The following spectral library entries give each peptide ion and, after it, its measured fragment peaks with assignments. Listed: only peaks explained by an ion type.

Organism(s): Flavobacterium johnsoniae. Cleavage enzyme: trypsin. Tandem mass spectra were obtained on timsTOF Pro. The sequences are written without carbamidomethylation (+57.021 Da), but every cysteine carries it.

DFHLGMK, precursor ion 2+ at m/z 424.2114
peak 585.317 / 100 <y5>
peak 400.158 / 87 <b3>
peak 570.265 / 64 <b5>
peak 382.150 / 38 <b3-H2O>
peak 372.166 / 23 <a3>
peak 235.110 / 22 <a2>
peak 448.257 / 20 <y4>
peak 335.173 / 15 <y3>
peak 366.698 / 14 <y6++>
peak 513.249 / 11 <b4>
peak 278.156 / 9 <y2>
peak 398.214 / 9 <int FHL>
peak 732.376 / 9 <y6>
peak 552.263 / 8 <b5-H2O>
Est. probability: 0.95

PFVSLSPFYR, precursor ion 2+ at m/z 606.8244
peak 869.452 / 100 <y7>
peak 968.519 / 62 <y8>
peak 669.336 / 46 <y5>
peak 1212.645 / 37 <p>
peak 782.419 / 31 <y6>
peak 582.304 / 28 <y4>
peak 1116.590 / 22 <y9 iso1>
peak 245.127 / 20 <b2>
peak 1115.591 / 19 <y9>
peak 217.132 / 12 <a2>
peak 344.197 / 11 <b3>
peak 613.334 / 6 <b6-H2O>
peak 544.311 / 5 <b5>
peak 413.222 / 3 <b4-H2O>
peak 288.158 / 3 <int SLS>
peak 875.467 / 3 <b8>
peak 597.821 / 2 <p-H2O++>
Est. probability: 0.99